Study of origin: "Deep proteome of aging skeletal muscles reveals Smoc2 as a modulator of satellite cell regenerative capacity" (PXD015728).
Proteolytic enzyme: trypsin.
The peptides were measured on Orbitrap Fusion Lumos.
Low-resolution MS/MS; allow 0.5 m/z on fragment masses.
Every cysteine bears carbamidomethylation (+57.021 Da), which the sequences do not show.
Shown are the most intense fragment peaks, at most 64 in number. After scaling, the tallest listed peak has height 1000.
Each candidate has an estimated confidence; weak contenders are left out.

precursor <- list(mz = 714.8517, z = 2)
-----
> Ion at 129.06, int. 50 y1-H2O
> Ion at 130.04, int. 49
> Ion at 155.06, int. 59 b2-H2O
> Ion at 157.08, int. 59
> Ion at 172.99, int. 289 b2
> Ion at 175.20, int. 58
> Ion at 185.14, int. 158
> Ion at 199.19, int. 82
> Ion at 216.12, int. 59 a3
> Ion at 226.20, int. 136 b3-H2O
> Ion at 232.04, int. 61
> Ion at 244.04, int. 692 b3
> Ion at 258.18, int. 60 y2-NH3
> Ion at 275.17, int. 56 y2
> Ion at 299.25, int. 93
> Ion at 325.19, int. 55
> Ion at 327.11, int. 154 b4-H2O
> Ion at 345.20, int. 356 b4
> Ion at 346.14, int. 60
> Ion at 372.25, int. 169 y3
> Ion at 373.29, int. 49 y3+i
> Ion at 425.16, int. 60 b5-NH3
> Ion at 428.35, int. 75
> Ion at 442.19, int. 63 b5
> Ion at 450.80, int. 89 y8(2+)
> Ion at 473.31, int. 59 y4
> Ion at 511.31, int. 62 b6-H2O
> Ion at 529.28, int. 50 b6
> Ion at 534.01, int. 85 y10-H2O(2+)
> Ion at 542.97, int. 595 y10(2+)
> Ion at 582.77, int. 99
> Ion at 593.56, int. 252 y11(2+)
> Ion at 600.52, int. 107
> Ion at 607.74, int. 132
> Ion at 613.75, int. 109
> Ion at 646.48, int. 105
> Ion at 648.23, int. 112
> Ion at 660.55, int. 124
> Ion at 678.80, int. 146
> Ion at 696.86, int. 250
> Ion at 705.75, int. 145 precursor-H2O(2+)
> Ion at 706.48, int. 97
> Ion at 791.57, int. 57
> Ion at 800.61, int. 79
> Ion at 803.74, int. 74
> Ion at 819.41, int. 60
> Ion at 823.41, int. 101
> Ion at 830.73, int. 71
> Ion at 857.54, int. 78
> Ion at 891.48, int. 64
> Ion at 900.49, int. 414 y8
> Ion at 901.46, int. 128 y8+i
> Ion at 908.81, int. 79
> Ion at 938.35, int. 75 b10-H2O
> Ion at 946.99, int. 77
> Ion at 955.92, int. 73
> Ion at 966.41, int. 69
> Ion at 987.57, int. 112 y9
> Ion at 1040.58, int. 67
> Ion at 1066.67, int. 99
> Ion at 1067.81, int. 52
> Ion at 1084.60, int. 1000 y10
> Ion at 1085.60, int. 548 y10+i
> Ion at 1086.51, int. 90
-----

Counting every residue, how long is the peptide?
Its length is 14 residues.

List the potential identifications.
  DGATPSPSNETPKK, probability 0.99

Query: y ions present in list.
y2, y3, y4, y8, y9, y10 and y11.